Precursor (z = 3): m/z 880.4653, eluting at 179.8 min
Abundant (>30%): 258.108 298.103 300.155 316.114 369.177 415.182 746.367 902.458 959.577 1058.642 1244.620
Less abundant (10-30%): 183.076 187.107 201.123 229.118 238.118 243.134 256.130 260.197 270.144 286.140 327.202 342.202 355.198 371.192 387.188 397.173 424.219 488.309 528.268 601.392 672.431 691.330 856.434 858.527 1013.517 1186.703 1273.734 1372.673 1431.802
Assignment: EADVIYYPGTVSASGAVTSVALDILK (99%)
Chemical formula: C119H191N27O40; Theoretical neutral mass: 2638.3742 Da; Precursor mass error: -0.0 ppm; Share of listed intensity explained: 66%; Cleavages seen: 14 of 25; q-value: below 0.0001; Source protein: Precorrin-2 C20-methyltransferase (cbiL, Q8KFD9); Location: 30-55; Organism: Chlorobaculum tepidum; Residues whose order the peaks leave open: E1-D3, Y7-V11, S12-A13, G15-A16, S19-V20, D23-I24, L25-K26
Marked peaks: b2-H2O 183.076, internal-VS 187.107, internal-TV 201.123, internal-LD 229.118, internal-PGT-H2O 238.118, internal-PGT 256.130, y2 260.197, internal-ADV 286.140, b3-H2O 298.103, internal-ALD 300.155, b3 316.114, internal-LDI 342.202, internal-PGTV 355.198, a4 387.188, b4-H2O 397.173, b4 415.182, y4 488.309, b5 528.268, y5 601.392, y6 672.431, b6 691.330, y8 858.527, y9 959.577, y10 1058.642, y12 1186.703, y13 1273.734, y15 1431.802
Probably co-isolated: AGEIITDELAAAIQDNIGVEEAEIR/3 at m/z 880.78, with b3 258.108, b4 371.192, y6 746.367, y8 902.458, b10 1013.517, y12 1372.673

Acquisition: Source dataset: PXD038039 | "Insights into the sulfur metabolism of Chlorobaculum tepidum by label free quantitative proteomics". The sample analysed here came from Chlorobaculum tepidum TLS. The sample: material: whole cell lysate; time: 40 hours post incubation. Cleaved with trypsin. Acquired with HCD fragmentation.